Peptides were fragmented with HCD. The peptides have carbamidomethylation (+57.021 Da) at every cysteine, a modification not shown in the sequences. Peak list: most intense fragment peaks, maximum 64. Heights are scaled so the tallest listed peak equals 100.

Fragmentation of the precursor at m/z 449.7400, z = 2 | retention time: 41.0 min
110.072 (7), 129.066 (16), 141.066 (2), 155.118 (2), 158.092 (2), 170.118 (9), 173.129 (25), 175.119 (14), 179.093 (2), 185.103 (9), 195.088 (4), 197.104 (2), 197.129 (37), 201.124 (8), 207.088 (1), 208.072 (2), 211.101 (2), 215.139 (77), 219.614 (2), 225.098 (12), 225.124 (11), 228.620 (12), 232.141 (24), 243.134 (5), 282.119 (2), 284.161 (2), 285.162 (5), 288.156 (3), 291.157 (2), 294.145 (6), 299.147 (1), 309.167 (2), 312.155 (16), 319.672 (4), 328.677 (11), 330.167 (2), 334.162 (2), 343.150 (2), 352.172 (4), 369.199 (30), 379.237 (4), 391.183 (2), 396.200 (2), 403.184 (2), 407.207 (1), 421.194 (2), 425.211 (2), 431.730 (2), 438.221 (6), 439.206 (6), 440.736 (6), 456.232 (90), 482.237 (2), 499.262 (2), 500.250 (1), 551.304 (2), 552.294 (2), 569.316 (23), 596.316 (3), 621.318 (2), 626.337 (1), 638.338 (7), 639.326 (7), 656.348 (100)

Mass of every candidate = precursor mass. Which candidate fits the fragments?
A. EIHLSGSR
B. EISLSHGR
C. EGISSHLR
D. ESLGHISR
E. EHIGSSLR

Option B: EISLSHGR. Matched b and y ions: 4 for A, 11 for B, 1 for C, 4 for D and 1 for E.

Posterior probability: 0.99
Fragment ions: 110.072 (H immonium), 158.092 (y1-NH3), 173.129 (int IS-CO), 175.119 (y1), 195.088 (int HG), 197.104 (int SH-CO), 201.124 (int IS), 207.088 (int SH-H2O), 215.139 (a2), 219.614 (y4-H2O++), 225.098 (int SH), 225.124 (b2-H2O), 228.620 (y4++), 232.141 (y2), 243.134 (b2), 282.119 (int SHG), 285.162 (y5++), 288.156 (int SLS), 312.155 (b3-H2O), 319.672 (y6-H2O++), 328.677 (y6++), 330.167 (b3), 352.172 (y3-NH3), 369.199 (y3), 438.221 (y4-H2O), 439.206 (y4-NH3), 440.736 (parent-H2O++), 456.232 (y4), 551.304 (y5-H2O), 552.294 (y5-NH3), 569.316 (y5), 638.338 (y6-H2O), 639.326 (y6-NH3), 656.348 (y6)